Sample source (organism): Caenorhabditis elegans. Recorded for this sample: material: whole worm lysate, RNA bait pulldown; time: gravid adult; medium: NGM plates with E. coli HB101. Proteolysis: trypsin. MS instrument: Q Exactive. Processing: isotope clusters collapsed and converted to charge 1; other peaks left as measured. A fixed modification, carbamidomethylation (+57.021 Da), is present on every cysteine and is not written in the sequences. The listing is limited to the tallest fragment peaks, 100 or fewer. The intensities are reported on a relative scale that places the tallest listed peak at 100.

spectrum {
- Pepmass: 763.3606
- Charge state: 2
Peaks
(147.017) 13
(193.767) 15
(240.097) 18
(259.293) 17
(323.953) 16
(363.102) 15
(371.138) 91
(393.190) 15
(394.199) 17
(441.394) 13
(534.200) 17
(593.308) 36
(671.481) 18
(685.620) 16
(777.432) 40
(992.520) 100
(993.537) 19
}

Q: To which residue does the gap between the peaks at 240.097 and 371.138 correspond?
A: The gap equals 131.041 and corresponds to methionine (M), which has a residue mass of 131.040.

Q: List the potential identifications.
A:
#1 [Gln->pyro-Glu]-QQMYSQALSIMSR [confident]

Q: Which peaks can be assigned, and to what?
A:
b2: 240.097
b3: 371.138
y3: 393.190
b4: 534.200
y5: 593.308
y7: 777.432
y9: 992.520

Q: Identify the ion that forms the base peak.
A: m/z 992.520 is y9: the last 9 residues (SQALSIMSR), charge 1+.

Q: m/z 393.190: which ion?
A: m/z 393.190 is identified as y3, representing the last 3 residues (MSR), charge 1+.